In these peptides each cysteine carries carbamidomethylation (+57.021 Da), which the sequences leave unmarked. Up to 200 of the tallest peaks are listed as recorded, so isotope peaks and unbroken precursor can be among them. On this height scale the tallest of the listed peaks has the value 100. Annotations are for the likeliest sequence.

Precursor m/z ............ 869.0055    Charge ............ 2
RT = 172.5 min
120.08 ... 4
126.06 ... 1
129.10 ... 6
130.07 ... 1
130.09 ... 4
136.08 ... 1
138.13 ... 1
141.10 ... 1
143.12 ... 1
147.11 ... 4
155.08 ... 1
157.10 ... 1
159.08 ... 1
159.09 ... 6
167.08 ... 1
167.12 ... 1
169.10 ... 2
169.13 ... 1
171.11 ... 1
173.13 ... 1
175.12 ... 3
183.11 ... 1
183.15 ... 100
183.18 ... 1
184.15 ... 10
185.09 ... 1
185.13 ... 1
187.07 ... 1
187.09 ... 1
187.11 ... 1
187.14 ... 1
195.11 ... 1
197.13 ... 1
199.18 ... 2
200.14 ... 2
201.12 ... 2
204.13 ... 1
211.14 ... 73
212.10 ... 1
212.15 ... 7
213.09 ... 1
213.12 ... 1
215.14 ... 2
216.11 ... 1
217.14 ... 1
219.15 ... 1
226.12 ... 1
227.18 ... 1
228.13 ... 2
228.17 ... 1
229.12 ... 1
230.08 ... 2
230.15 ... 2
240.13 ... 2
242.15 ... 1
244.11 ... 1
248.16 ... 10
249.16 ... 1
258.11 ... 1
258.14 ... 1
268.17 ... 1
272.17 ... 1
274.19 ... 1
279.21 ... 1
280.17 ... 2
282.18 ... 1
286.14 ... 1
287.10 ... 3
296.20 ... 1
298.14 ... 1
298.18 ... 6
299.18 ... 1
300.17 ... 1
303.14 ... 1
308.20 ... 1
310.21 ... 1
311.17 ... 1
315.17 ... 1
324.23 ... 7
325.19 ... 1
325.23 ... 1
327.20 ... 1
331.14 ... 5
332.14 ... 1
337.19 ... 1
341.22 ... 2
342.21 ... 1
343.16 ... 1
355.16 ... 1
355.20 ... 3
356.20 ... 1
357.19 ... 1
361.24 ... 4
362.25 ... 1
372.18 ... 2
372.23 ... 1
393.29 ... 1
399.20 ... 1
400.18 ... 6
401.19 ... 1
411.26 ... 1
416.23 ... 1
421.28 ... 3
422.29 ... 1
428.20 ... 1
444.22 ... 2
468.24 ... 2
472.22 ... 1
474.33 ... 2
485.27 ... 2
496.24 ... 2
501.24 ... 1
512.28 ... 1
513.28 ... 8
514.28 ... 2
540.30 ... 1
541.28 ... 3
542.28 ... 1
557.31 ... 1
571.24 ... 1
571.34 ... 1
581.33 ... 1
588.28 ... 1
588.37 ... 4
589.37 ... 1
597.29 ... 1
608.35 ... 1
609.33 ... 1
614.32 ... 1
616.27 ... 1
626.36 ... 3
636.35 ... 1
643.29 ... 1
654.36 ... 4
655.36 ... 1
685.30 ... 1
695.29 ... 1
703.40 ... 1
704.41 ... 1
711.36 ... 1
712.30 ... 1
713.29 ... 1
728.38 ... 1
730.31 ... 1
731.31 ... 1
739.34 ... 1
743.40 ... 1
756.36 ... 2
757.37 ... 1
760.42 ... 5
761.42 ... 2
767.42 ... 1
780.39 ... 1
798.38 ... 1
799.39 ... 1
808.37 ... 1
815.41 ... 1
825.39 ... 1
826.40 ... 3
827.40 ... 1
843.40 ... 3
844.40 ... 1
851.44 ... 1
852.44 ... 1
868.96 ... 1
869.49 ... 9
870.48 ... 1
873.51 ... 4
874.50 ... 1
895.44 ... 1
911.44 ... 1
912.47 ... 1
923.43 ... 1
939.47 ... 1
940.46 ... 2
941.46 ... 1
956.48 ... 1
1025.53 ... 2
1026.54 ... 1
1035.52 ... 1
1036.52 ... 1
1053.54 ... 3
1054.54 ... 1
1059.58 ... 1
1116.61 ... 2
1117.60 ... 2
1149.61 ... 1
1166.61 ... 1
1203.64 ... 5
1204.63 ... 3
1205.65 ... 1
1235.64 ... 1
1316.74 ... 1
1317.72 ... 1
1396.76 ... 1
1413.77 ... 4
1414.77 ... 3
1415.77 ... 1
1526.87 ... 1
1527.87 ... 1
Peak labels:
| m/z | ion |
|---|---|
| 147.11 | y1 |
| 248.16 | y2 |
| 361.24 | y3 |
| 474.33 | y4 |
| 588.37 | y5 |
| 703.40 | y6 |
| 760.42 | y7 |
| 873.51 | y8 |
| 1059.58 | y9 |
| 1116.61 | y10 |
| 1203.64 | y11 |
| 1413.77 | y13 |
| 1526.87 | y14 |
| 211.14 | b2 |
| 324.23 | b3 |
| 421.28 | b4 |
| 129.10 | y1-H2O |
| 130.09 | y1-NH3 |
| 230.15 | y2-H2O |
| 571.34 | y5-NH3 |
| 743.40 | y7-NH3 |
| 1396.76 | y13-NH3 |
| 183.15 | a2 |
| 393.29 | a4 |
| 143.12 | internal-LG-CO |
| 171.11 | internal-LG |
| 173.13 | internal-IS-CO |
| 183.11 | internal-IS-H2O |
| 187.14 | internal-IT-CO |
| 197.13 | internal-IT-H2O |
| 199.18 | internal-IL-CO |
| 200.14 | internal-NL-CO |
| 201.12 | internal-IS |
| 215.14 | internal-IT |
| 216.11 | internal-GW-CO |
| 227.18 | internal-IL |
| 228.13 | internal-NL |
| 230.08 | internal-DN |
| 240.13 | internal-ISG-H2O |
| 244.11 | internal-GW |
| 258.14 | internal-ISG |
| 280.17 | internal-PIS-H2O |
| 286.14 | internal-LGD |
| 287.10 | internal-GDN |
| 298.18 | internal-PIS |
| 300.17 | internal-WL |
| 331.14 | internal-SGW |
| 341.22 | internal-NLI |
| 343.16 | internal-DNL |
| 355.20 | internal-PISG |
| 357.19 | internal-GWL |
| 400.18 | internal-LGDN |
| 411.26 | internal-LPIS |
| 444.22 | internal-ISGW |
| 472.22 | internal-WLGD |
| 541.28 | internal-PISGW |
| 654.36 | internal-PISGWL |
| 159.09 | imm(W) |
| 184.15 | a2 isotope |
| 212.15 | b2 isotope |
| 249.16 | y2 isotope |
| 299.18 | internal-PIS isotope |
| 325.23 | b3 isotope |
| 332.14 | internal-SGW isotope |
| 362.25 | y3 isotope |
| 401.19 | internal-LGDN isotope |
| 422.29 | b4 isotope |
| 542.28 | internal-PISGW isotope |
| 589.37 | y5 isotope |
| 704.41 | y6 isotope |
| 761.42 | y7 isotope |
| 874.50 | y8 isotope |
| 1204.63 | y11 isotope |
| 1414.77 | y13 isotope |
| 1415.77 | y13 2nd isotope |
| 1527.87 | y14 isotope |
ID: PILPISGWLGDNLITK, probability 99%
Modifications: none
Calculated monoisotopic mass: 1735.9873 Da
Mass error: +5.3 ppm
Intensity explained: 71%
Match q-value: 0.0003
Order not fixed by the main ion series: P1-I2

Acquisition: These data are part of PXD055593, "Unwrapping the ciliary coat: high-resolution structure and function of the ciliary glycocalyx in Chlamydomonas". Organism of origin: Chlamydomonas reinhardtii. The sample: strain: M32; genotype: wild type; material: isolated cilia. The digestion used trypsin. Mass spectrometer: Q Exactive HF. Fragmentation method: HCD.